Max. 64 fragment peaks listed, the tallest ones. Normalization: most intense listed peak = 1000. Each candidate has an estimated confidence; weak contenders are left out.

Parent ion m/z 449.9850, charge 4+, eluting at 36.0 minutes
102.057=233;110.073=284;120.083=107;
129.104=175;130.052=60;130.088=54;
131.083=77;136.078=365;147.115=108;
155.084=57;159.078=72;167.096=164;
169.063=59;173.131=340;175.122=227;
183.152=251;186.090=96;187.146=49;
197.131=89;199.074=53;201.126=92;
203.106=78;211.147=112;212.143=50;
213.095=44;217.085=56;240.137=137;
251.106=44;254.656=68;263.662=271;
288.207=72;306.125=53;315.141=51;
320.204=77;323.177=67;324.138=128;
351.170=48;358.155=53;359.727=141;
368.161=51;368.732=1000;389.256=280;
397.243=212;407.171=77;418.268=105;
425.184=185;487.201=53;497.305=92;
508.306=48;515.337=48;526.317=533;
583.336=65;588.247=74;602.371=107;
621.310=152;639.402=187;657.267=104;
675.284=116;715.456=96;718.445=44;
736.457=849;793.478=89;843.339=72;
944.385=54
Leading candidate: [Carbamidomethyl]-TEHYSEGTVPLHTLR (moderate) / TEH[Carbamidomethyl]YSEGTVPLHTLR (very low)
Positional isomers that this scan does not fully resolve.
Source protein: Small ribosomal subunit protein uS3 (rpsC, A0A1D2KUI7)
Protein positions: 164-178
Observed mass: 1795.911 Da
Explained peaks (first sequence): 102.06 Imm-E | 110.07 Imm-H | 131.08 a1 | 136.08 Imm-Y | 159.08 b1 | 173.13 int. TV-CO | 175.12 y1 | 183.15 int. PL-CO | 197.13 int. VP | 199.07 int. SE-H2O | 201.13 int. TV | 211.15 int. PL | 213.10 b3^2+ | 217.09 int. SE | 251.11 int. YS | 254.66 y4-H2O^2+ | 263.66 y4^2+ | 288.21 y2 | 320.20 y5^2+ | 359.73 y6-H2O^2+ | 368.73 y6^2+ | 389.26 y3 | 407.17 b3-H2O | 418.27 y7^2+ | 425.18 b3 | 497.31 y9^2+ | 508.31 y4-H2O | 526.32 y4 | 588.25 b4 | 639.40 y5 | 657.27 b5-H2O | 675.28 b5 | 718.45 y6-H2O | 736.46 y6 | 843.34 b7-H2O | 944.39 b8-H2O

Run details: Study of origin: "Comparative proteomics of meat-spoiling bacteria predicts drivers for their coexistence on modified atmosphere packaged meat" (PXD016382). Recorded for this sample: material: bacterial cells; medium: meat simulation medium; time: exponential growth phase. The peptides result from digestion with trypsin. The spectra come from Q Exactive HF-X, and fragmentation was by HCD.